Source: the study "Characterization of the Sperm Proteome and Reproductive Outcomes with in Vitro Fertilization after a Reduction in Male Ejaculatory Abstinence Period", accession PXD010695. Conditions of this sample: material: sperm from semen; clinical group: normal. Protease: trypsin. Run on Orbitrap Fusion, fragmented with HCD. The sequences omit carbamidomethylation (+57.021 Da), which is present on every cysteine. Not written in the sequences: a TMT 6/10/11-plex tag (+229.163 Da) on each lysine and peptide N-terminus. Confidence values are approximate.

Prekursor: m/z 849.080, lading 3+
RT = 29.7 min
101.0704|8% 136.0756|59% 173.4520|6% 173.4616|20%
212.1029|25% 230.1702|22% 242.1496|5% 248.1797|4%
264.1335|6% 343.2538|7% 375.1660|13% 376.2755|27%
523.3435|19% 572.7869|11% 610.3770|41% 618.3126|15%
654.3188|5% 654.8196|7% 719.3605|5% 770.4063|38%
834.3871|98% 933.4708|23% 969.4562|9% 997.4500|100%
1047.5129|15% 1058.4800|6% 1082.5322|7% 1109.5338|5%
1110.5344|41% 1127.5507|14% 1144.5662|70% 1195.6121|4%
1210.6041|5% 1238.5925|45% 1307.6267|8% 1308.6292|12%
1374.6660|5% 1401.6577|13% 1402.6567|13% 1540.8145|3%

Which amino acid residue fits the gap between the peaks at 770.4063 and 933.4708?
The gap equals 163.0645 and corresponds to tyrosine (Y), which has a residue mass of 163.0633.

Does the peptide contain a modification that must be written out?
No modification to report.

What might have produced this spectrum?
ICDTDYIQYPNYCSFK (near certain)

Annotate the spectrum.
376.2755 y1+ | 523.3435 y2+ | 610.3770 y3+ | 770.4063 y4+ | 933.4708 y5+ | 1047.5129 y6+ | 1144.5662 y7+ | 572.7869 y7++ | 1307.6267 y8+ | 654.3188 y8++ | 343.2538 b1+ | 618.3126 b3+ | 719.3605 b4+ | 834.3871 b5+ | 997.4500 b6+ | 1110.5344 b7+ | 1238.5925 b8+ | 1401.6577 b9+ | 969.4562 a6+ | 1082.5322 a7+ | 1210.6041 a8+ | 212.1029 int(PN) | 242.1496 int(IQ) | 375.1660 int(YPN) | 101.0704 Q immonium | 136.0756 Y immonium | 230.1702 whole tag | 654.8196 y8++ M+1 | 1308.6292 y8+ M+1 | 1402.6567 b9+ M+1

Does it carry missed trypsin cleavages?
There are none.

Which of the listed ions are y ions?
y1, y2, y3, y4, y5, y6, y7 and y8.